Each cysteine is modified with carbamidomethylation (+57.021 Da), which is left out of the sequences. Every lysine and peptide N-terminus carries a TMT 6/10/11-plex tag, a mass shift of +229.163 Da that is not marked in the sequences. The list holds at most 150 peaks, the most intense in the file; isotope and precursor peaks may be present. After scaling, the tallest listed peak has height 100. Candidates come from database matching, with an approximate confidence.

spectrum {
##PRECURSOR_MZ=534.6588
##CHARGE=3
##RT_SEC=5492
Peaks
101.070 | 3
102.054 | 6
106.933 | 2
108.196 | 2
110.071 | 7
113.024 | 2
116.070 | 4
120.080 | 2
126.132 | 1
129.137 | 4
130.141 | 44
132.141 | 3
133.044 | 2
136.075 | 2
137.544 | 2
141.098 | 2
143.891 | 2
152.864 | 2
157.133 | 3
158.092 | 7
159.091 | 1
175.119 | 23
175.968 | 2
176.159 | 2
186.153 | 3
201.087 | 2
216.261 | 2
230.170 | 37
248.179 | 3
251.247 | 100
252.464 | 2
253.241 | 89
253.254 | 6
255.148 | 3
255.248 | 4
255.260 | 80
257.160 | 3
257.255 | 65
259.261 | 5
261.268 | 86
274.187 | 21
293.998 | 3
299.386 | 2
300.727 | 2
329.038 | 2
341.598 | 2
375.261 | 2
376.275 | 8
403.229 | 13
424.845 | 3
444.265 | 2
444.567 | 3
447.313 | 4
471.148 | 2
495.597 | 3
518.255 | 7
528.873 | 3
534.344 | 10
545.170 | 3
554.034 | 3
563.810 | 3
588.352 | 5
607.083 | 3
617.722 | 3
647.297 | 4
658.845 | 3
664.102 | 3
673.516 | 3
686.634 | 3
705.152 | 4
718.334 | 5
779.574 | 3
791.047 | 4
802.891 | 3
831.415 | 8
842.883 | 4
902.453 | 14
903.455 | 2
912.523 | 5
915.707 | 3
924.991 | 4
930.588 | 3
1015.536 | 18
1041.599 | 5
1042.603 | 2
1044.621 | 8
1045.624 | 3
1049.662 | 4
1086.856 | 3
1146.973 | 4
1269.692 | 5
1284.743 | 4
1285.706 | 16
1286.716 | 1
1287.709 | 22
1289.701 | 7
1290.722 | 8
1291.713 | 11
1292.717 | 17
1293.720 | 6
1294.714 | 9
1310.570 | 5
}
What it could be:
1. KLALAEDEVR (confidence 90%)
Modifications: only the fixed ones | Calculated mass: 1600.9554 Da | Precursor error: -0.5 ppm | Matched intensity: 23% | Bond coverage: 9 of 9 | Protein: Mitochondria-eating protein (MGAL_10B062351, A0A8B6E895) | Position in protein: 175-184 | Taxon: Mytilus galloprovincialis | Stretches of unproven order: none
Peak annotations: y(1) +R (175.119); y(2) +V (274.187); y(3) +E (403.229); y(4) +D (518.255); y(5) +E (647.297); y(6) +A (718.334); y(7) +L (831.415); y(8) +A (902.453); y(9) +L (1015.536); y(1)-NH3 (158.092); y(2)-NH3 (257.160); imm. E (102.054); cleaved tag (230.170); reporter ion (126.132); reporter ion (129.137); reporter ion (130.141); y(8) isotope (903.455)

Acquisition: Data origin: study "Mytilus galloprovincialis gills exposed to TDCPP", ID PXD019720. The biological source of the sample is Mytilus galloprovincialis. Experimental condition: run type: fraction series; material: gills; mixed conditions: control, solvent control (acetone) and TDCPP 10 µg/L at 7 and 28 days; extract: high pH reversed-phase peptide fraction; fraction: fraction 5. The protease used was trypsin. Recorded on LTQ Orbitrap Elite.